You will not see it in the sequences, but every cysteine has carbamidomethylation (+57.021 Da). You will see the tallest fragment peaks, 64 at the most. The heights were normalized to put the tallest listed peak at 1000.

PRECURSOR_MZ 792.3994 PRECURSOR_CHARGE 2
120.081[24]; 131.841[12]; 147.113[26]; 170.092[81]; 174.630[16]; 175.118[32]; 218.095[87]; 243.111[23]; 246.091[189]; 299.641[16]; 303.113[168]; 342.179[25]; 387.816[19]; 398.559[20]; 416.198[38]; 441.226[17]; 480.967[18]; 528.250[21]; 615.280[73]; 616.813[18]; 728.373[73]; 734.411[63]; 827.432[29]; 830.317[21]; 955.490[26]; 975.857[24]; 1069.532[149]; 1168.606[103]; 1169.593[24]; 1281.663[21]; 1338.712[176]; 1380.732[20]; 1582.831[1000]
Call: NMGLVNQVLSSMYK
Match confidence: confident
Not ruled out: none
Theoretical neutral mass: 1582.7847 Da
Share of listed intensity explained: 45%
Precursor neutral mass: 1582.784 Da
Order not fixed by the main ion series: N1-M2, S11-Y13
Peak assignments: 147.113 -> y1, 528.250 -> y4, 615.280 -> y5, 728.373 -> y6, 827.432 -> y7, 955.490 -> y8, 1069.532 -> y9, 1168.606 -> y10, 1338.712 -> y12, 246.091 -> b2, 303.113 -> b3, 416.198 -> b4, 218.095 -> a2, 243.111 -> internal-NQ, 342.179 -> internal-VNQ

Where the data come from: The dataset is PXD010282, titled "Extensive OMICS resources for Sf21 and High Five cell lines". The study's record names Spodoptera frugiperda and Trichoplusia ni. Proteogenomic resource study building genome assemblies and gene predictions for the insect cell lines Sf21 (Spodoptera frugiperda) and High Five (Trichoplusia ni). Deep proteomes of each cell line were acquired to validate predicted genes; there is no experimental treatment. Sample details: strain: High Five; material: cells; extract: tryptic peptides, high pH reversed-phase prefractionated; method: MaxQuant Andromeda peak list, HCD FTMS. Proteins were proteolysed with trypsin. Fragment m/z values are singly charged equivalents where a charge could be assigned, and as recorded otherwise.